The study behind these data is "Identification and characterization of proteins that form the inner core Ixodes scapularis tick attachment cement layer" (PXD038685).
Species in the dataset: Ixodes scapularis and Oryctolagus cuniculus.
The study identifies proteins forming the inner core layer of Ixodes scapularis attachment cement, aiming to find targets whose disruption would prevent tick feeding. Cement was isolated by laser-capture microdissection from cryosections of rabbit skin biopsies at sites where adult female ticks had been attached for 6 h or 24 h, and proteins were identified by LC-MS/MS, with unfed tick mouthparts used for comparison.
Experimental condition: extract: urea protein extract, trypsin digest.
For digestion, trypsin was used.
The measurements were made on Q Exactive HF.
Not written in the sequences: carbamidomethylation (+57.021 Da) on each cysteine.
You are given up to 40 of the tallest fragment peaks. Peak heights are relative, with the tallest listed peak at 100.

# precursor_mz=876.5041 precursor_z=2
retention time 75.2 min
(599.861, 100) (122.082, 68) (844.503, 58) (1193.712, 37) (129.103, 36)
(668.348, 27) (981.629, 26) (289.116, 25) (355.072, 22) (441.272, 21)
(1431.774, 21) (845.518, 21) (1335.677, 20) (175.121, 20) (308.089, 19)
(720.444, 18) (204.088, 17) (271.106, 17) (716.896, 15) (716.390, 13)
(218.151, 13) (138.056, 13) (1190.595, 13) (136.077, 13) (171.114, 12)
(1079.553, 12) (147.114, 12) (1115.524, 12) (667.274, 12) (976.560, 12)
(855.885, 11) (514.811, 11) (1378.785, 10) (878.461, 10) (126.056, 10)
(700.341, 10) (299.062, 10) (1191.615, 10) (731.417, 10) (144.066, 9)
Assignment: LLM[Oxidation]GQPDLRPQVAVAK
Probability correct: 90%
Modified residues: oxidation on M3
Formula: C77H134N22O22S
Precursor mass error: +9.9 ppm
Share of listed intensity explained: 25%
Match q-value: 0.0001
Precursor neutral mass: 1750.994 Da
Residues whose order the peaks leave open: L1-M3, G4-Q5, P6-D7, L8-V14
Fragment matches: 844.503: prec-CH4SO^2 | 1193.712: y11 | 129.103: y1-H2O | 981.629: y9 | 218.151: y2 | 147.114: y1 | 976.560: b9-CH4SO | 1378.785: y13